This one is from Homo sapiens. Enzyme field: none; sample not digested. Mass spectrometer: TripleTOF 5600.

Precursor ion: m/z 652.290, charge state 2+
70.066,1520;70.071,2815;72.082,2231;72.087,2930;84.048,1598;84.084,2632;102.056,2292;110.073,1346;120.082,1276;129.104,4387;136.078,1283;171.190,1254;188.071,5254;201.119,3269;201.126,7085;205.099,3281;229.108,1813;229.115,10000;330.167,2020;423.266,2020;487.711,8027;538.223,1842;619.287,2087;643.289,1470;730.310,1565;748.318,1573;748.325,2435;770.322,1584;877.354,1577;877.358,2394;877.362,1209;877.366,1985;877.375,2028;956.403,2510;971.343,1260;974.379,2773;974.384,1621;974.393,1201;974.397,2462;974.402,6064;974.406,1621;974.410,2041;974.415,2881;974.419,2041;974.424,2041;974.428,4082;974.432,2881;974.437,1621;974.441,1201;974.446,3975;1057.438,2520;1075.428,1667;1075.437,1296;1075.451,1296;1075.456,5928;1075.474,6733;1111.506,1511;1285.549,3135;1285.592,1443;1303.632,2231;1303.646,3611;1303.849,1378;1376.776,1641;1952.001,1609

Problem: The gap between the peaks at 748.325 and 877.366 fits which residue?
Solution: Subtraction gives 129.041, which matches the residue mass of glutamate (E) (129.043).

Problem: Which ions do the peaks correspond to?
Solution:
- y1, 205.099
- y4, 619.287
- y5, 748.325
- y6, 877.366
- y7, 974.419
- y7^2, 487.711
- y8, 1075.474
- b2, 229.115
- b3, 330.167
- y5-H2O, 730.310
- y7-H2O, 956.403
- y8-H2O, 1057.438
- a2, 201.126
- precursor-H2O^2, 643.289
- Imm-P, 70.066
- Imm-V, 72.082
- Imm-E, 102.056

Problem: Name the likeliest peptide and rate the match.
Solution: VETPEEREEW
Confidence: 99%

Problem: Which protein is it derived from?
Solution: RAC-alpha serine/threonine-protein kinase (AKT1, P31749), residues 90 to 99.

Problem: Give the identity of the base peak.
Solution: Identity of m/z 229.115: b2 - the first 2 residues (VE), charge 1+.